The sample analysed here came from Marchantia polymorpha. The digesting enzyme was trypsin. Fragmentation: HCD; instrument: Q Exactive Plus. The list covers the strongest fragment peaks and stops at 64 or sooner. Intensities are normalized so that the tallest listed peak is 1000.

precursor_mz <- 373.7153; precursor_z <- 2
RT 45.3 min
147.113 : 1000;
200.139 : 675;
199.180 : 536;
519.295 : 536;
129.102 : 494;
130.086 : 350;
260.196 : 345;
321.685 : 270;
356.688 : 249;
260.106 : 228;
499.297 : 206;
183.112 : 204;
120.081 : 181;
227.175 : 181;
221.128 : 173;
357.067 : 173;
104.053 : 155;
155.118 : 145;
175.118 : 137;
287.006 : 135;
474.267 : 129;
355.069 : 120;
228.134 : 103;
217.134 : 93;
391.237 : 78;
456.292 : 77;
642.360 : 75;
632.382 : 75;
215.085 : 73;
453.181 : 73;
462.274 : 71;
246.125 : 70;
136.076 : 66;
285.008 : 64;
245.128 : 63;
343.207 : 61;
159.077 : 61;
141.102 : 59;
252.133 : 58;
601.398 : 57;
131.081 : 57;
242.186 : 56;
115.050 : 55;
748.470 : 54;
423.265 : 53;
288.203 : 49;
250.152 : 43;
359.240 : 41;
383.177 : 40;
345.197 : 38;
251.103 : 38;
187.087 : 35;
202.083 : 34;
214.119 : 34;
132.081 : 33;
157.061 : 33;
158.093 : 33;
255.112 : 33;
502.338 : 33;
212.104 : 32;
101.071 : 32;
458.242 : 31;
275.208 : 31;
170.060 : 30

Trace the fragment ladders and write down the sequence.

The precursor at m/z 373.7153 with charge 2+ has a neutral mass of 745.416 Da.

y ladder as read from the C-terminus, with water plus a proton (19.018) as the base:
y1 147.113: +128.095 = K
y2 260.196: +113.083 = L/I
y3 391.237: +131.041 = M
y4 462.274: +71.037 = A
y5 519.295: +57.021 = G
y6 632.382: +113.087 = L/I
From the final y ion to the full peptide (MH+): 114.04 = N

The matched peptide reads NLGAMLK and has a calculated mass of 745.416 Da. The ladders do not distinguish L from I.

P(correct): 0.99
Assignments: 104.05 -> immonium M, 129.10 -> y1-H2O, 130.09 -> y1-NH3, 147.11 -> y1, 200.14 -> a2, 228.13 -> b2, 242.19 -> y2-H2O, 260.11 -> int. GAM, 260.20 -> y2, 391.24 -> y3, 462.27 -> y4, 519.30 -> y5, 632.38 -> y6